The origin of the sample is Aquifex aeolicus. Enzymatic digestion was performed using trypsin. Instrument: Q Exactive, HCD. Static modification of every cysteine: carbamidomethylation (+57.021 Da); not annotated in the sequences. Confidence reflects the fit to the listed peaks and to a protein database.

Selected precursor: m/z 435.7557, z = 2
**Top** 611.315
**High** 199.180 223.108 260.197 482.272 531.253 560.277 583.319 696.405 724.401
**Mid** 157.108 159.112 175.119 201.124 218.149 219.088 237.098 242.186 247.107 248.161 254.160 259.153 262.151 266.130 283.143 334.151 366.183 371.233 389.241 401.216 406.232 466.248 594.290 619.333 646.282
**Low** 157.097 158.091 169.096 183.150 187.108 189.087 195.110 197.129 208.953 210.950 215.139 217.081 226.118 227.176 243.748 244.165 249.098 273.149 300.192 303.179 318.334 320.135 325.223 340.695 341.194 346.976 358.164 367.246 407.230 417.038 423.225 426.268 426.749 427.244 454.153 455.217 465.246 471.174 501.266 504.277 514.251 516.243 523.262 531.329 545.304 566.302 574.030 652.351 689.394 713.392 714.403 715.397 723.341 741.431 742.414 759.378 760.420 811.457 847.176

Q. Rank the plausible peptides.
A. RPLDEIK
Chance of being right: 99%
Close rivals: none

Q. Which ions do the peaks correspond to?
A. 242.186 y2-H2O | 254.160 b2 | 260.197 y2 | 358.164 int. LDE | 367.246 b3 | 371.233 y3-H2O | 389.241 y3 | 426.749 prec-H2O++ | 427.244 prec-NH3++ | 455.217 int. PLDE | 465.246 b4-NH3 | 482.272 b4 | 583.319 a5 | 594.290 b5-NH3 | 611.315 b5 | 696.405 a6 | 714.403 y6 | 724.401 b6

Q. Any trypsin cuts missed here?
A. No, none.

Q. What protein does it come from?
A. Shikimate kinase (aroK, O67925), residues 121 to 127.

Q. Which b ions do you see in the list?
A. b2, b3, b4, b5 and b6.